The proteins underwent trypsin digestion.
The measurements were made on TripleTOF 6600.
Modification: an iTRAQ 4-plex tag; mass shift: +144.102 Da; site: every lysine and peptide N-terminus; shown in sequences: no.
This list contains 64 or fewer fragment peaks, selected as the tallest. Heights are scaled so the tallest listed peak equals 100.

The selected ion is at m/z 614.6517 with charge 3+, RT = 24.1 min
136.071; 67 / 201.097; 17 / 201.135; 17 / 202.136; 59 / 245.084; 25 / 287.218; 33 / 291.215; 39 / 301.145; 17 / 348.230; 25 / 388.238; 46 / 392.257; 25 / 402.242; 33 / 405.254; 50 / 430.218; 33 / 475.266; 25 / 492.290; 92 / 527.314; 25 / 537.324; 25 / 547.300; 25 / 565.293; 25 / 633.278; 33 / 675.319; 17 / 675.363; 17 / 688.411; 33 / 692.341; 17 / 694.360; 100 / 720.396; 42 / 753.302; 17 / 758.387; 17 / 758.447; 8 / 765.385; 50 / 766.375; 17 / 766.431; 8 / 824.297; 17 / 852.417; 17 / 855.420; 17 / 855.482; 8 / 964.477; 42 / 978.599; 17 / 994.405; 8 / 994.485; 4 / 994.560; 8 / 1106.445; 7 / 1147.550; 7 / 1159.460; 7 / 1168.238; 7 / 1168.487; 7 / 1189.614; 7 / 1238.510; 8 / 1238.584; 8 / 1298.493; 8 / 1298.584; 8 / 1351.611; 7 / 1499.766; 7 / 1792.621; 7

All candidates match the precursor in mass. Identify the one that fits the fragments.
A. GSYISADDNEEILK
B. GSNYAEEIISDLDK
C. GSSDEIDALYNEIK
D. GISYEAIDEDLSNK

Candidate D, GISYEAIDEDLSNK. Ion types: b and y; matched: 4 for A, 4 for B, 3 for C and 10 for D.

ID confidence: 99%
Marked peaks:
m/z 291.215: y1
m/z 405.254: y2
m/z 492.290: y3
m/z 720.396: y5
m/z 964.477: y7
m/z 202.136: b1
m/z 402.242: b3
m/z 565.293: b4
m/z 694.360: b5
m/z 765.385: b6
m/z 388.238: y2-17
m/z 475.266: y3-17
m/z 547.300: b4-18
m/z 287.218: a2